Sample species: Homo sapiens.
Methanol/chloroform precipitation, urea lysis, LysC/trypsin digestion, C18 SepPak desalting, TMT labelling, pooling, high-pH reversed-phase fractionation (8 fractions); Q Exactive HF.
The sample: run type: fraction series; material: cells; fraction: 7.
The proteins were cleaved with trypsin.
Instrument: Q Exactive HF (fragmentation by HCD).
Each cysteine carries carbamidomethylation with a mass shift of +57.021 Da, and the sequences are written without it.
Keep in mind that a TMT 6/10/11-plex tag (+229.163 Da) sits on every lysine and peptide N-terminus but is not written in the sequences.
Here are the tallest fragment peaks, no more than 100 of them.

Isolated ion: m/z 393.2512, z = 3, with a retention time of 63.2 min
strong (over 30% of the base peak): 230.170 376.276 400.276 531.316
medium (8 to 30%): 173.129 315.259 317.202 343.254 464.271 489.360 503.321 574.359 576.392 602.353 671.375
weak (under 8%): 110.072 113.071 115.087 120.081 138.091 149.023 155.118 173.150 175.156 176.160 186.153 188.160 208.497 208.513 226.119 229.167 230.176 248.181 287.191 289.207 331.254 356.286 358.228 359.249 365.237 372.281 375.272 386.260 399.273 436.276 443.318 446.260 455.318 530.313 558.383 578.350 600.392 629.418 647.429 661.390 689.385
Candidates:
1. IGMASIK - 99%
Modifications: only the fixed ones
Elemental formula: C47[13C]8H98N10[15N]2O13S
Precursor mass error: +1.0 ppm
Matched intensity: 77%
Cleavages seen: 6 of 6
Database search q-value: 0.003
Taxon: Homo sapiens
Fragment matches: 230.170 tag ion, 315.259 a1, 343.254 b1, 359.249 y1-17, 372.281 a2, 376.276 y1, 400.276 b2, 489.360 y2, 503.321 a3, 531.316 b3, 558.383 y3-18, 574.359 a4, 576.392 y3, 602.353 b4, 629.418 y4-18, 647.429 y4, 661.390 a5, 671.375 b5-18, 689.385 b5